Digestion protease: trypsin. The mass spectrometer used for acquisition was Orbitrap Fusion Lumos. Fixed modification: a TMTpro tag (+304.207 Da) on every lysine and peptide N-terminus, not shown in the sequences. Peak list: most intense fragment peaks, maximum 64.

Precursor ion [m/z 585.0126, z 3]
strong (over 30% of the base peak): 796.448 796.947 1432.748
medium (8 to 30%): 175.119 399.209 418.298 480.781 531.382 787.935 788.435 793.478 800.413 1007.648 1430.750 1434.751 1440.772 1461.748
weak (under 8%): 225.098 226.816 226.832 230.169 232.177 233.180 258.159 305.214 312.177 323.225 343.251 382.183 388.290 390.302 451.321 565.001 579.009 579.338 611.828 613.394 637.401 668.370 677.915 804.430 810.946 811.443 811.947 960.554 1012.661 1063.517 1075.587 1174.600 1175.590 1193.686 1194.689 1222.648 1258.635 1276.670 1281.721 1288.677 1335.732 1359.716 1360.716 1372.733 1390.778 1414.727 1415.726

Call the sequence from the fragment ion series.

Charge 3+ and m/z 585.0126 put the neutral mass of the precursor at 1752.016 Da.

y ions read from the C-terminal end; the starting point is water plus a proton (19.018):
y1 175.119: +156.101 = R
y2 312.177: +137.058 = H
y3 399.209: +87.032 = S
y5 960.554: +561.345 = maybe E + K(+304.21); order not shown
y6 1075.587: +115.033 = D
y7 1222.648: +147.061 = F
y8 1335.732: +113.084 = L/I
Delta mass, final y ion to intact peptide (MH+): 417.29 = L/I with the terminal +304.21

From the N-terminus, the b series, with one proton (1.007) as its origin:
b1 418.298: +417.291 = L/I with the terminal +304.21
b2 531.382: +113.084 = L/I
b4 793.478: +262.096 = maybe D + F, or M + M; order not shown

What the steps support is LLFD(561.345 Da)SHR; they leave the rest open. Leu and Ile weigh the same, so both are written L.

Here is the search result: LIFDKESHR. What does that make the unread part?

561.345 = K(tmtpro)E (calculated 561.345)
The peptide's calculated mass is 1752.018 Da.

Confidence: confident
Identified fragments: y(1)+ = 175.119 | y(2)+ = 312.177 | y(3)+ = 399.209 | y(5)+ = 960.554 | y(5)++ = 480.781 | y(6)+ = 1075.587 | y(7)+ = 1222.648 | y(7)++ = 611.828 | y(8)+ = 1335.732 | y(8)++ = 668.370 | b(1)+ = 418.298 | b(2)+ = 531.382 | b(4)+ = 793.478 | b(5)++ = 613.394 | b(6)++ = 677.915 | y(3)-NH3+ = 382.183 | a(1)+ = 390.302 | p-H2O+++ = 579.009 | p-NH3+++ = 579.338 | intact tag = 305.214